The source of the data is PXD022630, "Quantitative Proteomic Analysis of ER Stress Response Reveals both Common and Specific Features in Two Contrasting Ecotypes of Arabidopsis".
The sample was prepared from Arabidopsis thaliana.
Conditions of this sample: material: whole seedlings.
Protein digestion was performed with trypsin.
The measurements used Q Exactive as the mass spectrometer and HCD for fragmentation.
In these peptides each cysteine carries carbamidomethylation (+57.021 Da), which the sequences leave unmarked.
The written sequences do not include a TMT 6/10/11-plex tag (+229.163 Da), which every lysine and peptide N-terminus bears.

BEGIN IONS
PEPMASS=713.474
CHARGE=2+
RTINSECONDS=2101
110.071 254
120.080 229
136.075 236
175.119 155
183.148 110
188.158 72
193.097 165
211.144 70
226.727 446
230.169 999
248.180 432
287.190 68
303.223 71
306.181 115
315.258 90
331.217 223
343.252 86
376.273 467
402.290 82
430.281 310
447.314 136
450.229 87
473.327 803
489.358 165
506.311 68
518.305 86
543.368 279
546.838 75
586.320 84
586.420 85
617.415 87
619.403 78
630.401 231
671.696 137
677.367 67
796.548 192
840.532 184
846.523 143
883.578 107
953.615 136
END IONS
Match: TVISPLLPK (99%)
PTMs: only the fixed ones
Formula: C62[13C]8H122N12[15N]2O16
Theoretical neutral mass: 1424.9372 Da
Explained intensity: 54%
Backbone bonds with an ion: 7 of 8
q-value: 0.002
Observed mass: 1424.933 Da
Residues whose order the peaks leave open: P5-L6
Assignments:
230.17	intact tag
473.33	y2
376.27	y1
430.28	b2
543.37	b3
630.40	b4
331.22	b1
796.55	y5
840.53	b6
953.62	b7
183.15	internal PL-CO
883.58	y6
402.29	a2
303.22	a1
211.14	internal PL